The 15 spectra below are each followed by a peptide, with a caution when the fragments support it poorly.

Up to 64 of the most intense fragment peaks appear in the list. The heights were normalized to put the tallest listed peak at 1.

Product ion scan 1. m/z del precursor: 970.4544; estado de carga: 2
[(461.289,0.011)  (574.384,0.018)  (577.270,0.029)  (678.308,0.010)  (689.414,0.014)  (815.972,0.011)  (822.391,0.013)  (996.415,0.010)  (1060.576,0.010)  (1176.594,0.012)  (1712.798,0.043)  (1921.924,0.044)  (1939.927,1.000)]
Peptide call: (cam)-GLAYDTSDDQQDITRGK
ID confidence: 0.35
Other candidates: another sequence or form (confidence 0.65)
Neutral mass: 1938.894 Da
Marked peaks: {"461.289": "y4+", "577.270": "b5+", "678.308": "b6+", "1712.798": "y15+"}

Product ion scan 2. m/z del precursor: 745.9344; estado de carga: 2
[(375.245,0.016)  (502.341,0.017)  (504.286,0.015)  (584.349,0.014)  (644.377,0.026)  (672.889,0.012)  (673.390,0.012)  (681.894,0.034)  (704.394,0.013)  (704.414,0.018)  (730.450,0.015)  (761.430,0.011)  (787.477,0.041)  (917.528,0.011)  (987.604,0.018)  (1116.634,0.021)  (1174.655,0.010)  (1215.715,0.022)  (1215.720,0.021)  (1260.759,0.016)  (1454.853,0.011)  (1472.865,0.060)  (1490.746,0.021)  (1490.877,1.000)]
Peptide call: KFVESLGVEK(cam)IGK
ID confidence: 0.70
Other candidates: another sequence or form (confidence 0.30)
Neutral mass: 1489.854 Da
Marked peaks: {"375.245": "b3+", "502.341": "y4+", "504.286": "b4+", "644.377": "b11++", "672.889": "b12++", "673.390": "y12-NH3++", "681.894": "y12++", "704.394": "b6+", "730.450": "y6+", "761.430": "b7+", "787.477": "y7+", "987.604": "y9+", "1116.634": "y10+", "1174.655": "b10+", "1215.715": "y11+", "1490.877": "precursor+"}

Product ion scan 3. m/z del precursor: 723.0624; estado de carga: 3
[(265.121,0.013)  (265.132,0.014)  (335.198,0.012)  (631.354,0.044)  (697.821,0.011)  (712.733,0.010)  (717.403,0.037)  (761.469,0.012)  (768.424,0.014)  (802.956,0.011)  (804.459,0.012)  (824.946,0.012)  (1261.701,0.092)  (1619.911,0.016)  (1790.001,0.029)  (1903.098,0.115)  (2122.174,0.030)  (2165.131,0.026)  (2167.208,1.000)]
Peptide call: TYLK(cam)TNKPQFQEIIASTK
ID confidence: 0.35
Other candidates: another sequence or form (confidence 0.65)
Neutral mass: 2166.165 Da
Marked peaks: {"265.121": "b2+", "335.198": "y3+", "631.354": "y11++", "717.403": "precursor-NH3+++", "802.956": "y14++", "824.946": "b13++", "1261.701": "y11+", "1790.001": "y15+", "1903.098": "y16+", "2167.208": "precursor+"}

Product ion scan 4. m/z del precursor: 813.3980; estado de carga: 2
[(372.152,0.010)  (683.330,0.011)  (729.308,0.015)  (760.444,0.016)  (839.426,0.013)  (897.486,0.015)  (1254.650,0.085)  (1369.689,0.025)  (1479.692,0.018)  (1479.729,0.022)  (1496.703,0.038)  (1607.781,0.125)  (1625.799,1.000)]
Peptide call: AGQN(deam)GYHHRTELNK
ID confidence: 0.90
Modified residues: deamidation on N4
Neutral mass: 1624.781 Da
Marked peaks: {"372.152": "b4+", "683.330": "b12++", "729.308": "b7+", "760.444": "y6+", "897.486": "y7+", "1254.650": "y10+", "1369.689": "y11+", "1479.692": "b13+", "1479.729": "y12-H2O+", "1625.799": "precursor+"}

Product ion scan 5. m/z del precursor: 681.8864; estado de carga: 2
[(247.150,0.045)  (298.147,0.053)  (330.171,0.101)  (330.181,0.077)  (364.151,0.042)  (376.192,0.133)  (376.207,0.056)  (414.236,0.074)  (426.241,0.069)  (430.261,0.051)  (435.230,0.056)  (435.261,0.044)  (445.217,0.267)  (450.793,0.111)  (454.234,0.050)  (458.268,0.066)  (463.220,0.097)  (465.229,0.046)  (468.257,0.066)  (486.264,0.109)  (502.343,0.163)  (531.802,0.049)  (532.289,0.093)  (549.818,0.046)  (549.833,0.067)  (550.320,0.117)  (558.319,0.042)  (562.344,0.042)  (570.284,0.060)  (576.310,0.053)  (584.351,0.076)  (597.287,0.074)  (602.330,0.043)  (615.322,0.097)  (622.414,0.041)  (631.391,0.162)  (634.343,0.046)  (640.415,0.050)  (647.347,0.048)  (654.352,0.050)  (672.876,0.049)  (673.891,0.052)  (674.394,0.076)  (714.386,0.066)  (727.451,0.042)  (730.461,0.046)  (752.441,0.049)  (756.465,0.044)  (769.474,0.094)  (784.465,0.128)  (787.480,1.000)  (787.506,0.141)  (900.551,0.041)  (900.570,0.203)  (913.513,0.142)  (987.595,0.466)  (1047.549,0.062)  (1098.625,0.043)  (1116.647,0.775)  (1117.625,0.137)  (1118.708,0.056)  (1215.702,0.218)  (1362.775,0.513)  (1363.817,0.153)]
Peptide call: FVESLGVEK(cam)IGK
ID confidence: 0.65
Other candidates: another sequence or form (confidence 0.35)
Neutral mass: 1361.758 Da
Marked peaks: {"247.150": "b2+", "330.171": "int(ESL)", "376.192": "b3+", "435.230": "a4+", "445.217": "b4-H2O+", "450.793": "y8++", "463.220": "b4+", "502.343": "y4+", "549.818": "y10-H2O++", "550.320": "y10-NH3++", "576.310": "b5+", "615.322": "b6-H2O+", "631.391": "y5+", "672.876": "precursor-H2O++", "714.386": "b7-H2O+", "730.461": "y6+", "769.474": "y7-H2O+", "787.480": "y7+", "900.551": "y8+", "987.595": "y9+", "1098.625": "y10-H2O+", "1116.647": "y10+", "1215.702": "y11+", "1362.775": "precursor+"}

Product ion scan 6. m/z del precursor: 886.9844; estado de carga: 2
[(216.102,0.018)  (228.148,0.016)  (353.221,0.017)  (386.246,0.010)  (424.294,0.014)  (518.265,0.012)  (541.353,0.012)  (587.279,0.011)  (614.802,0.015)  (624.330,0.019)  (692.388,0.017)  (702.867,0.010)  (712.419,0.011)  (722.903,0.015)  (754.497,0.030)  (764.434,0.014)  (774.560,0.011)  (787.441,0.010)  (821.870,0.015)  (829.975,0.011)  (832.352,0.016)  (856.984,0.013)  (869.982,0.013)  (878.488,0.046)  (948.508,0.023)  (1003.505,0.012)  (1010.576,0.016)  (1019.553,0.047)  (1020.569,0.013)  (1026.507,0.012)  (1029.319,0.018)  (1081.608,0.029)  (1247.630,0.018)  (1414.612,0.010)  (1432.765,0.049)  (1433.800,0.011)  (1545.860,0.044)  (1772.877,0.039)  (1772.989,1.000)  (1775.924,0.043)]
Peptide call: NLIK(cam)EVAGQAPYEKR
ID confidence: 0.40
Other candidates: another sequence or form (confidence 0.60)
Neutral mass: 1771.954 Da
Marked peaks: {"624.330": "y11++", "692.388": "y5+", "764.434": "y13-H2O++", "829.975": "y14++", "878.488": "precursor-NH3++", "948.508": "y8+", "1010.576": "b9+", "1019.553": "y9+", "1081.608": "b10+", "1247.630": "y11+", "1432.765": "y12+", "1545.860": "y13+", "1772.989": "precursor+"}

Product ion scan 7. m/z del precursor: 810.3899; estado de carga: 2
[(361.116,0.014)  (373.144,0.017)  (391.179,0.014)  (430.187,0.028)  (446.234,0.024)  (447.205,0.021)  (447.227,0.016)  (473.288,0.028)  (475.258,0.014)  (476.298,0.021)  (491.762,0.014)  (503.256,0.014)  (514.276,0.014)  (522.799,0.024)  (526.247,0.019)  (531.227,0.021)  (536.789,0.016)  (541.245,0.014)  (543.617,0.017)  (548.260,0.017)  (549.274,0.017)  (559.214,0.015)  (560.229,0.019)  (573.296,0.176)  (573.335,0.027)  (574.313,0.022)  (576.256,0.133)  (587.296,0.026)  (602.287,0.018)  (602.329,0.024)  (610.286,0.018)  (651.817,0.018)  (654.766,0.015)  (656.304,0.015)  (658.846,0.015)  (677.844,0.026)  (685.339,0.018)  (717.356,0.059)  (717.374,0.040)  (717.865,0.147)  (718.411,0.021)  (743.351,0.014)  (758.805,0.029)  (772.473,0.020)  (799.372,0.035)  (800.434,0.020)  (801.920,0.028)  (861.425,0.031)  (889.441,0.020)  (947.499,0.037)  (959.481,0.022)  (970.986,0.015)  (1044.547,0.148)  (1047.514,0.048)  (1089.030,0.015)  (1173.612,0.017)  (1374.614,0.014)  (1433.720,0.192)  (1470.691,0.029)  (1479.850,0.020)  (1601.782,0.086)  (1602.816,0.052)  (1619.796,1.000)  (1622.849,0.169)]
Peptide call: WPYEPFQVPDDVK
ID confidence: 0.99
Modified residues: none
Neutral mass: 1618.765 Da
Marked peaks: {"447.205": "b3+", "548.260": "a4+", "573.296": "y5+", "576.256": "b4+", "587.296": "y10++", "717.356": "y12++", "800.434": "y7+", "947.499": "y8+", "1044.547": "y9+", "1047.514": "b8+", "1173.612": "y10+", "1374.614": "b11+", "1433.720": "y12+", "1619.796": "precursor+"}

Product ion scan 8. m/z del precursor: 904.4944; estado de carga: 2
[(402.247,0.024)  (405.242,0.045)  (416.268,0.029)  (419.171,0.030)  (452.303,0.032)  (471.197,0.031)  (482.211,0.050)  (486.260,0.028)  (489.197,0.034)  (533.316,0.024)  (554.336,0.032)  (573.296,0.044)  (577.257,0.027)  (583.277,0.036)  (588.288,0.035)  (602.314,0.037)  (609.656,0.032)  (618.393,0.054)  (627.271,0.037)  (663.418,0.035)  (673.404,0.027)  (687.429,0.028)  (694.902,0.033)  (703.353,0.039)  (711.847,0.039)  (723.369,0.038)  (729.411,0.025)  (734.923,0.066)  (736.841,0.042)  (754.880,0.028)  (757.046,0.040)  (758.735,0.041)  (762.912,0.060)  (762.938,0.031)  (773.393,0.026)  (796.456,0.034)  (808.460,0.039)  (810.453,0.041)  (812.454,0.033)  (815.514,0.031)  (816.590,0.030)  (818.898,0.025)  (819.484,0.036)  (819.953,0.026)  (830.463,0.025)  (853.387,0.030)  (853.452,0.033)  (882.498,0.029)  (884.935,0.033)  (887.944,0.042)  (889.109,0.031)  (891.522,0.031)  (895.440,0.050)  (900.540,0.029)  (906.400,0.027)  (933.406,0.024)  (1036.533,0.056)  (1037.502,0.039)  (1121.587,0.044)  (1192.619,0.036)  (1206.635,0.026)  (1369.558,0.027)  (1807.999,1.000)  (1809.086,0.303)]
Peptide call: AVLK(cam)FAQYTGANAIAGR
ID confidence: 0.35
Other candidates: another sequence or form (confidence 0.65)
Neutral mass: 1806.974 Da
Marked peaks: {"416.268": "y4+", "687.429": "b6+", "729.411": "y8+", "762.912": "y14++", "810.453": "y15-H2O++", "812.454": "y9-H2O+", "830.463": "y9+", "1121.587": "y11+", "1192.619": "y12+", "1807.999": "precursor+"}

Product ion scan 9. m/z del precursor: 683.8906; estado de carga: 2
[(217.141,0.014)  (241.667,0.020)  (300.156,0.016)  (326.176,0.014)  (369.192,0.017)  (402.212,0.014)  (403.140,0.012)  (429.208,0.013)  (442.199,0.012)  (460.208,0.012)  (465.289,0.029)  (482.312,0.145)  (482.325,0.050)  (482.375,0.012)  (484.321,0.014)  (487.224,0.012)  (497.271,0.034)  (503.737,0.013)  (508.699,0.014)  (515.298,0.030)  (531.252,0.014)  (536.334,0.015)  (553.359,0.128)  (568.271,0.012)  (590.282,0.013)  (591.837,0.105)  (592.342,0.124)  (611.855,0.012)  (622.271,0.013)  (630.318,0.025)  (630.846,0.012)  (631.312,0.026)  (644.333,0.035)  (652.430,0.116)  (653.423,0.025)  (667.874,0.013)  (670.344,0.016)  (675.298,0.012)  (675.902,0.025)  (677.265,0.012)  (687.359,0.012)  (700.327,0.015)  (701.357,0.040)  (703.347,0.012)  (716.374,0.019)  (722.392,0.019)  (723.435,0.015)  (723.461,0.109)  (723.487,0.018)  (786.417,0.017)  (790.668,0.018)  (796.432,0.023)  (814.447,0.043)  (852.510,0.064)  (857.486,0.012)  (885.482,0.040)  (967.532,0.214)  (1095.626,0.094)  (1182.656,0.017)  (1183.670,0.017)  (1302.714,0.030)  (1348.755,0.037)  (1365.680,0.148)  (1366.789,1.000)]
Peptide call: AISKDEAVAPPLR
ID confidence: 0.99
Modified residues: none
Neutral mass: 1365.767 Da
Marked peaks: {"300.156": "int(EAV)", "460.208": "int(SKDE)", "465.289": "y4-NH3+", "482.312": "y4+", "497.271": "b5-H2O+", "515.298": "b5+", "536.334": "y5-NH3+", "553.359": "y5+", "591.837": "y11++", "592.342": "y11++ 13C", "644.333": "b6+", "652.430": "y6+", "723.461": "y7+", "796.432": "b8-H2O+", "814.447": "b8+", "852.510": "y8+", "857.486": "a9+", "885.482": "b9+", "967.532": "y9+", "1095.626": "y10+", "1182.656": "y11+", "1366.789": "precursor+"}

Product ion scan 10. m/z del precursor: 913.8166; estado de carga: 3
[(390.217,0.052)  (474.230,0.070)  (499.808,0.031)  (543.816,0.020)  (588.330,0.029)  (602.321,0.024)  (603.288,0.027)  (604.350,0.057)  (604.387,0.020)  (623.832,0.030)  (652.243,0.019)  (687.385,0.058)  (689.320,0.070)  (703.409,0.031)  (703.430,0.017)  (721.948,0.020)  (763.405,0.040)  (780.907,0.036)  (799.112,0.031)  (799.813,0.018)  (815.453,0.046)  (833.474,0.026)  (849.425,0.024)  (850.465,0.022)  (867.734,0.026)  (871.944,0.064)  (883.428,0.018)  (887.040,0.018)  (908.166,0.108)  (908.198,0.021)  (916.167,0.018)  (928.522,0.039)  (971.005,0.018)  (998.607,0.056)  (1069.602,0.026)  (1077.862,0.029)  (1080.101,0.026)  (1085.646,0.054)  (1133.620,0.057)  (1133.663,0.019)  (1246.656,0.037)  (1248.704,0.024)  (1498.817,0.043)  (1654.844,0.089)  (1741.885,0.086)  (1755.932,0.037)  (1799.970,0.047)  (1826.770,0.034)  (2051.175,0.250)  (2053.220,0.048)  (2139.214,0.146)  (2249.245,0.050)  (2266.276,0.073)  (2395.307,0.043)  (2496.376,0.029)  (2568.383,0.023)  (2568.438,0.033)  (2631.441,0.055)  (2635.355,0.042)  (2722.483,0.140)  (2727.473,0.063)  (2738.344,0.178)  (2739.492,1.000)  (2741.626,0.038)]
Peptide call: ATATEQSPGEVVQKVESPVVVITGASR
ID confidence: 0.90
Modified residues: none
Neutral mass: 2738.428 Da
Marked peaks: {"390.217": "y4+", "474.230": "y5-NH3+", "499.808": "y10++", "604.350": "y6+", "689.320": "b7+", "703.409": "y7+", "763.405": "b15++", "908.166": "precursor-NH3+++", "998.607": "y10+", "1069.602": "y21++", "1085.646": "y11+", "1133.620": "y22++", "1248.704": "y24++", "1654.844": "b16+", "1741.885": "b17+", "2051.175": "y20+", "2249.245": "b22+", "2266.276": "y22+", "2395.307": "y23+", "2496.376": "y24+", "2739.492": "precursor+"}

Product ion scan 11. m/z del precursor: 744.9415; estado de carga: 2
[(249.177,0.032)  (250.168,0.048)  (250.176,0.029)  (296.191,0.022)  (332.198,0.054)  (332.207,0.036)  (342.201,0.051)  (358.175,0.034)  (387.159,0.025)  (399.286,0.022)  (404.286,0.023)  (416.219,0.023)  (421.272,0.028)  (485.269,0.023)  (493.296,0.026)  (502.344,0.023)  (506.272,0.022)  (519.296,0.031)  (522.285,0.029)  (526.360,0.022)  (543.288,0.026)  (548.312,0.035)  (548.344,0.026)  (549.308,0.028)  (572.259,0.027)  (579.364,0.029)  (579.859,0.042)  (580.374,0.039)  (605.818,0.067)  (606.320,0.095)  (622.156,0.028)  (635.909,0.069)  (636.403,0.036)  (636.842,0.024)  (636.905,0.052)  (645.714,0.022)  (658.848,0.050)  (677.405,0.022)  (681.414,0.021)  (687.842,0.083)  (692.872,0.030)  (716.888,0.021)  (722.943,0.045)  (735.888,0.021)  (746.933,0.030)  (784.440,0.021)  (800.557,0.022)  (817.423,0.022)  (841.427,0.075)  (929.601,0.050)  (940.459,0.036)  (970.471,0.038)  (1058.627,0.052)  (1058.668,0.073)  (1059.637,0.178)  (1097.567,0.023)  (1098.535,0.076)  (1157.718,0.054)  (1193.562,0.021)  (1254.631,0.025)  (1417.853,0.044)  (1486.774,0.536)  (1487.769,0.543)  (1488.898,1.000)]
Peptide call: AFLVEEQK(cam)IVKK
ID confidence: 0.15
Other candidates: AFLVEEQKIVK(cam)K (confidence 0.10); another sequence or form (confidence 0.75)
Neutral mass: 1487.868 Da
Marked peaks under the best match: {"332.198": "b3+", "549.308": "b9-H2O++", "817.423": "b7+", "1058.627": "y8+", "1417.853": "y11+"}

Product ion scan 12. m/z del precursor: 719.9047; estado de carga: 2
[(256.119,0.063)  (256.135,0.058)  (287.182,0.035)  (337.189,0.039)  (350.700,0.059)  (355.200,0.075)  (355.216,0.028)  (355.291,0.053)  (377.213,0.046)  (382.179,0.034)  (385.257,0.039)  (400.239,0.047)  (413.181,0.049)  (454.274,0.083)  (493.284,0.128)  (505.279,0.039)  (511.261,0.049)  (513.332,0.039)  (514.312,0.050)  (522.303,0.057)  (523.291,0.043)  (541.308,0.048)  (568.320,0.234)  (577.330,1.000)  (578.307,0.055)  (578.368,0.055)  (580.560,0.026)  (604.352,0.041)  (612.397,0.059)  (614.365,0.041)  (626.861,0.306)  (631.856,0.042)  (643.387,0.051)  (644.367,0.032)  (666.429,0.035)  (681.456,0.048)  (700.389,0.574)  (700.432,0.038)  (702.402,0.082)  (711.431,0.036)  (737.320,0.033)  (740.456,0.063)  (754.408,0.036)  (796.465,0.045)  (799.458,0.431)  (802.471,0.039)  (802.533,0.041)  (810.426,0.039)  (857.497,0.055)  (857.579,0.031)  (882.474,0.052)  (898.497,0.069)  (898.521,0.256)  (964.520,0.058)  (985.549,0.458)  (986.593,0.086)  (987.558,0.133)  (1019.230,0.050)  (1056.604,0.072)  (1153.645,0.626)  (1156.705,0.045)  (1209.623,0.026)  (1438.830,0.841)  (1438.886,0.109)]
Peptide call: SVVPASVVGENKPR
ID confidence: 0.90
Modified residues: none
Neutral mass: 1437.795 Da
Marked peaks: {"355.200": "int(VPAS)", "454.274": "b5+", "493.284": "y9++", "514.312": "y4+", "523.291": "b6-H2O+", "541.308": "b6+", "568.320": "y11-H2O++", "577.330": "y11++", "626.861": "y12++", "700.389": "y6+", "796.465": "b9+", "799.458": "y7+", "898.521": "y8+", "985.549": "y9+", "1056.604": "y10+", "1153.645": "y11+"}

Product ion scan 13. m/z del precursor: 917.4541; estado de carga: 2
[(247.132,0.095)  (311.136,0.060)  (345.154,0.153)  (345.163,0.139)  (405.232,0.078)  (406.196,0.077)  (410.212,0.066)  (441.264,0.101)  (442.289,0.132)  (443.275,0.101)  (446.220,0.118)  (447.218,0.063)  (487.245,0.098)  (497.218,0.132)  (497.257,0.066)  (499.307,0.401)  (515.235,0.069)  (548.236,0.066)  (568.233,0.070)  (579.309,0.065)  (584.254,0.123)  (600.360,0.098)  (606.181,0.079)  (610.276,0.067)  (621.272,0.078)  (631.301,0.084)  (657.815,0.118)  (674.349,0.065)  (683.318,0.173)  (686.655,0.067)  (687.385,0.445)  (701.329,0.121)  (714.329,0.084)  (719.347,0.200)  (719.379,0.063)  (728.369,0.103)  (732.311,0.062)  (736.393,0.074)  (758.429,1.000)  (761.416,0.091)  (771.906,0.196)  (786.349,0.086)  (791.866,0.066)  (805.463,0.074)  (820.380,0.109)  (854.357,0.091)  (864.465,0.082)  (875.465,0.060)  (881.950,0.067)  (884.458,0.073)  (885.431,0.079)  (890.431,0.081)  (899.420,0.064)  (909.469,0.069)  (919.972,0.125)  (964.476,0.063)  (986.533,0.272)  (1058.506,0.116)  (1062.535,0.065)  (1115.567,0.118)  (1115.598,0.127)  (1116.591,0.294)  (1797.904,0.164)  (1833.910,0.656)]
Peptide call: SWATSSVEEVASTGPGIR
ID confidence: 0.90
Modified residues: none
Neutral mass: 1832.894 Da
Marked peaks: {"345.154": "b3+", "442.289": "y4+", "499.307": "y5+", "515.235": "b5-H2O+", "600.360": "y6+", "687.385": "y7+", "701.329": "b7-H2O+", "719.347": "b7+", "736.393": "y15-H2O++", "758.429": "y8+", "771.906": "y16-H2O++", "986.533": "y10+", "1058.506": "b10-H2O+", "1115.567": "y11+", "1833.910": "precursor+"}

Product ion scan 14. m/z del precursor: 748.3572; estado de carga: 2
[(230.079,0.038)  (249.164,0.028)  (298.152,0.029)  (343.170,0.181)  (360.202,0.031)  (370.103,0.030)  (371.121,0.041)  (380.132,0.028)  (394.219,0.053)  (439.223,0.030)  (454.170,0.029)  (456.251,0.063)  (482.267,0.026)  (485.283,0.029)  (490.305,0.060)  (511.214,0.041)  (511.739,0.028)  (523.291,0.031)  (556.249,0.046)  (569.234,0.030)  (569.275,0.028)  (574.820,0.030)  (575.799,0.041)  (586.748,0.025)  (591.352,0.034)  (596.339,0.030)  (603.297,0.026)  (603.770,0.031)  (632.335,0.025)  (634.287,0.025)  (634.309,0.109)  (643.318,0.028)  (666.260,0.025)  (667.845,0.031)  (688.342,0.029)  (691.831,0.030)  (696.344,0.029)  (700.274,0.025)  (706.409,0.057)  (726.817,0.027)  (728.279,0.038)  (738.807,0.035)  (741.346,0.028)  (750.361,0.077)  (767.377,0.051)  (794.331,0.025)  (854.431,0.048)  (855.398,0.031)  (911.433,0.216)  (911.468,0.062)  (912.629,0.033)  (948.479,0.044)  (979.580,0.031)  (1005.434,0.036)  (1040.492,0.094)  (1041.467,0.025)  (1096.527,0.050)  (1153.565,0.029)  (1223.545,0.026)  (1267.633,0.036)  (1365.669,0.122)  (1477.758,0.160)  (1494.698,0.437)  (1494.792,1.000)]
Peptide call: IDNLEGSDEYK(cam)R
ID confidence: 0.20
Other candidates: IDNLEGSD(cam)EYKR (confidence 0.10); IDNLEGSDE(cam)YKR (confidence 0.10); another sequence or form (confidence 0.60)
Neutral mass: 1494.700 Da
Marked peaks under the best match: {"343.170": "b3+", "439.223": "b4-NH3+", "456.251": "b4+", "511.739": "y8-H2O++", "634.309": "y10++", "767.377": "y5+", "911.433": "y7+", "1153.565": "y9+"}

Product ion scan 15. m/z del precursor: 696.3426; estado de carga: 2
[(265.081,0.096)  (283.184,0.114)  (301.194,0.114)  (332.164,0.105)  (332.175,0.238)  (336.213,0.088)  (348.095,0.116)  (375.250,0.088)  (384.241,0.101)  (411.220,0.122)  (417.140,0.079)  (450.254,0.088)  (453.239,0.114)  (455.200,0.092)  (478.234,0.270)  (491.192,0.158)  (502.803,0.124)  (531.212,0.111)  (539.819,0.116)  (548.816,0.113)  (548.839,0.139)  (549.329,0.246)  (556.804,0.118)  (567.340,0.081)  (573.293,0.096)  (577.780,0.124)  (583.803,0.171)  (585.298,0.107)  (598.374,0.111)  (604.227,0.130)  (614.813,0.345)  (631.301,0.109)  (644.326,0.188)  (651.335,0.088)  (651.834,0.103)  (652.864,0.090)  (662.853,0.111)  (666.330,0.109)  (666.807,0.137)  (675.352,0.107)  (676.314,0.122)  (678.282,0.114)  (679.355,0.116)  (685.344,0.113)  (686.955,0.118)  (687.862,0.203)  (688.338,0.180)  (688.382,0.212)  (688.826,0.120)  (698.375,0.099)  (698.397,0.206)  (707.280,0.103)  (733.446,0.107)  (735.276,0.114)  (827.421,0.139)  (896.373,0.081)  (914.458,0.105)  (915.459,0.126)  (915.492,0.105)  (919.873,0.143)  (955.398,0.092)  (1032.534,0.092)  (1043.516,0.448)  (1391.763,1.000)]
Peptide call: YK(cam)ESELIHC(cam)R
ID confidence: 0.40
Other candidates: another sequence or form (confidence 0.60)
Neutral mass: 1390.671 Da
Marked peaks: {"332.164": "b2-NH3+", "478.234": "b3+", "585.298": "y4+", "614.813": "y9++", "698.375": "y5+", "827.421": "y6+", "914.458": "y7+"}

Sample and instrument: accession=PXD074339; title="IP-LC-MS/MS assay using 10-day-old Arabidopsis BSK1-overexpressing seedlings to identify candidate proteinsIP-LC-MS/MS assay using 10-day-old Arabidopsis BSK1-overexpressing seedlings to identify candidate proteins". Sample origin: Arabidopsis thaliana. The study seeks proteins that interact with the kinase BSK1 in Arabidopsis. Sample conditions: material: seedlings; time: 10 days; extract: anti-GFP immunoprecipitation. Proteolysis: trypsin. Mass spectrometer: timsTOF Pro. Fragmentation method: CID.